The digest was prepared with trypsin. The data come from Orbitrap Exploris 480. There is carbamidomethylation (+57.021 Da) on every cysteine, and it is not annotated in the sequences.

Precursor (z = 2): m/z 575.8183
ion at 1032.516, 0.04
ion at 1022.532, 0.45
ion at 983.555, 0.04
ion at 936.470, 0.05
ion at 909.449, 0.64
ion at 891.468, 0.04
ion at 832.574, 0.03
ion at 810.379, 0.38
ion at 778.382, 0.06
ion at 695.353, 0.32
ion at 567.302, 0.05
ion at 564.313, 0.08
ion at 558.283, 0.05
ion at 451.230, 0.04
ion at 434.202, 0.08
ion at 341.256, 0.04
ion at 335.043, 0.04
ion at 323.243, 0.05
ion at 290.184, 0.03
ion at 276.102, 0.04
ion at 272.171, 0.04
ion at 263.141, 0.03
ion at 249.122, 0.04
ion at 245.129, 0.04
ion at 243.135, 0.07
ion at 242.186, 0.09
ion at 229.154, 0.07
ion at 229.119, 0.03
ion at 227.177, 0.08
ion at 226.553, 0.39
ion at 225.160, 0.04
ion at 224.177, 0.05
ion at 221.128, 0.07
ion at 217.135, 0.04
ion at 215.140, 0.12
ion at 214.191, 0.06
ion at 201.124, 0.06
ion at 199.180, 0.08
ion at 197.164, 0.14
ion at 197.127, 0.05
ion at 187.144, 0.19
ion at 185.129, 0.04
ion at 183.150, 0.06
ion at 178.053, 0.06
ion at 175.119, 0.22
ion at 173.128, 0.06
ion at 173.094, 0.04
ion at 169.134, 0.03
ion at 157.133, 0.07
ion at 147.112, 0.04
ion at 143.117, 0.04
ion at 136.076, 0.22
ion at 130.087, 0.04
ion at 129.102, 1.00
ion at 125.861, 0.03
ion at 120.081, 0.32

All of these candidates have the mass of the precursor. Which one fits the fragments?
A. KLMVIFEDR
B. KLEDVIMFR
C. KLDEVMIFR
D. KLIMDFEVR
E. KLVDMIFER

E, that is, KLVDMIFER. b and y ions matched to peaks: 4 for A, 4 for B, 4 for C, 4 for D and 9 for E.

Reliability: secure
Interpreted peaks: 909.449 y7, 1022.532 y8, 810.379 y6, 695.353 y5, 120.081 imm(F), 175.119 y1, 242.186 b2, 434.202 y3-17, 564.313 y4, 214.191 a2, 567.302 precursor-17^2+, 323.243 b3-18, 224.177 b2-18, 451.230 y3, 341.256 b3, 225.160 b2-17, 245.129 MI internal, 217.135 MI-28 internal